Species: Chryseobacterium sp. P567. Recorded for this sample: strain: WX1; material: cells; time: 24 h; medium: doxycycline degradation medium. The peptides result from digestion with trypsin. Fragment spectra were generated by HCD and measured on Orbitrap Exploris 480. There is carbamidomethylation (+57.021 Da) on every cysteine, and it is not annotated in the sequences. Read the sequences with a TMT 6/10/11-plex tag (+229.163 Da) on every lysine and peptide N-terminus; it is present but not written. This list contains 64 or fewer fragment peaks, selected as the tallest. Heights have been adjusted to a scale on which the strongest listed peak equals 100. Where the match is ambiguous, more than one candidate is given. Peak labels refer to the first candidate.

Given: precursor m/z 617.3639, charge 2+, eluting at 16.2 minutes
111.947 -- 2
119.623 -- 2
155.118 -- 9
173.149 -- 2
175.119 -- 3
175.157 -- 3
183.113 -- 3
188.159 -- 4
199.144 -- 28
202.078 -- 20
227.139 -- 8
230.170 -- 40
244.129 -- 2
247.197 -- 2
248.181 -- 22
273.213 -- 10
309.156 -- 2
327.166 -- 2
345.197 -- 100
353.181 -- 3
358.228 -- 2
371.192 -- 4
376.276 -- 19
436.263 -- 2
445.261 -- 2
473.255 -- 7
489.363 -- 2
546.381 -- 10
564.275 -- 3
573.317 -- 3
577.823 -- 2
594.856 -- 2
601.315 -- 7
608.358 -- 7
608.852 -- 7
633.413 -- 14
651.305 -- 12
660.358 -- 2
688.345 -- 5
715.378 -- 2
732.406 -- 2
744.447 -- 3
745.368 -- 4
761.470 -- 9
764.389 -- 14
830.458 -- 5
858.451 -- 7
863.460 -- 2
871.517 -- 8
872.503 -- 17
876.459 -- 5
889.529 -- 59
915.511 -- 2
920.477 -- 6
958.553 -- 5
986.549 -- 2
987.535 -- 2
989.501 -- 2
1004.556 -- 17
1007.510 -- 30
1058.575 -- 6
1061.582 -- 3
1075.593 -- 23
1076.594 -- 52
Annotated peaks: 230.17 is tag ion | 345.20 is b1 | 376.28 is y1 | 436.26 is y6-H2O^2 | 473.26 is b2 | 489.36 is y2 | 546.38 is y3 | 573.32 is a3 | 601.32 is b3 | 608.36 is prec-H2O^2 | 608.85 is prec-NH3^2 | 633.41 is y4 | 688.35 is b4 | 744.45 is y5-NH3 | 745.37 is b5 | 761.47 is y5 | 830.46 is a6 | 858.45 is b6 | 871.52 is y6-H2O | 872.50 is y6-NH3 | 889.53 is y6
Candidate: N[+0.9840]QQSGLK
Certainty: 99%
Runners-up: none close
Modified residues: deamidation on N1; Chemical formula: C47[13C]8H94N12[15N]2O17; Calculated mass: 1232.7130 Da; Error: +0.2 ppm; Intensity explained: 51%; Precursor neutral mass: 1232.713 Da; Stretches of unproven order: none